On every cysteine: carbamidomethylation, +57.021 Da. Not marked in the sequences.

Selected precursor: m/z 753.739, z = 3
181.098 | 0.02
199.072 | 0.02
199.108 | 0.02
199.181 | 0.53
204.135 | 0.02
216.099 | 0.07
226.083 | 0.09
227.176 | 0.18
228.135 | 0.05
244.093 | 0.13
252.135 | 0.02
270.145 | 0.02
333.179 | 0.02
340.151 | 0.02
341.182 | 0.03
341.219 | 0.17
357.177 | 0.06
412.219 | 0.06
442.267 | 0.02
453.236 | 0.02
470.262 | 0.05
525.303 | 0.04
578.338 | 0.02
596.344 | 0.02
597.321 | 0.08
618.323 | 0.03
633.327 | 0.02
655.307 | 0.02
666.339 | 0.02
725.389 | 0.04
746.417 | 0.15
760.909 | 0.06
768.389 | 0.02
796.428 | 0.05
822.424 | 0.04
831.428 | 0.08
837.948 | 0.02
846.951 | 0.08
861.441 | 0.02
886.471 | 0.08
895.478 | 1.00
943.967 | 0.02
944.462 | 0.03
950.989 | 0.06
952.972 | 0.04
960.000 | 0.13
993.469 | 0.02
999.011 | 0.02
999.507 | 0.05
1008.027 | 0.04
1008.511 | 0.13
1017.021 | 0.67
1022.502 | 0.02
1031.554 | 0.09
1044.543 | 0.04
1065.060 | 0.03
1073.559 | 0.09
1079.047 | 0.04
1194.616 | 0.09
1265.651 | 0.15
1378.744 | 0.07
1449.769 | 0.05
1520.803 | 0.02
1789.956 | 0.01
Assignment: IINEPTAAAIAYGLDKREGEK
Match probability: 0.99
Molecular formula: C99H163N27O33 | Calculated mass: 2258.1907 Da | Explained intensity: 87% | Taxon: Mus musculus | Neutral mass: 2258.195 Da
Peak identities: 181.10 -> internal PT-H2O, 199.11 -> internal PT, 199.18 -> a_2, 216.10 -> internal NE-CO, 226.08 -> internal NE-H2O, 227.18 -> b_2, 228.14 -> internal IN, 244.09 -> internal NE, 252.14 -> internal PTA-H2O, 270.15 -> internal PTA, 333.18 -> y_3, 341.18 -> internal PTAA, 341.22 -> b_3, 357.18 -> internal INE, 412.22 -> internal PTAAA, 442.27 -> a_4, 453.24 -> b_4-NH3, 470.26 -> b_4, 525.30 -> internal PTAAAI, 618.32 -> y_5, 633.33 -> y_11++, 725.39 -> y_13++, 746.42 -> y_6, 760.91 -> y_14++, 796.43 -> y_15++, 837.95 -> y_16-H2O++, 846.95 -> y_16++, 861.44 -> y_7, 886.47 -> y_17-H2O++, 895.48 -> y_17++, 950.99 -> y_18-H2O++, 960.00 -> y_18++, 1008.51 -> y_19-NH3++, 1017.02 -> y_19++, 1031.55 -> y_9, 1065.06 -> y_20-NH3++, 1073.56 -> y_20++, 1194.62 -> y_10, 1265.65 -> y_11, 1378.74 -> y_12, 1449.77 -> y_13, 1520.80 -> y_14, 1789.96 -> y_17

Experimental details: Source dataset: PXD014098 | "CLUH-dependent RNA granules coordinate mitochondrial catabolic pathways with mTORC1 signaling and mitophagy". Sample organism: Mus musculus. The digest was prepared with trypsin. The instrument was Q Exactive, and the fragmentation method was HCD.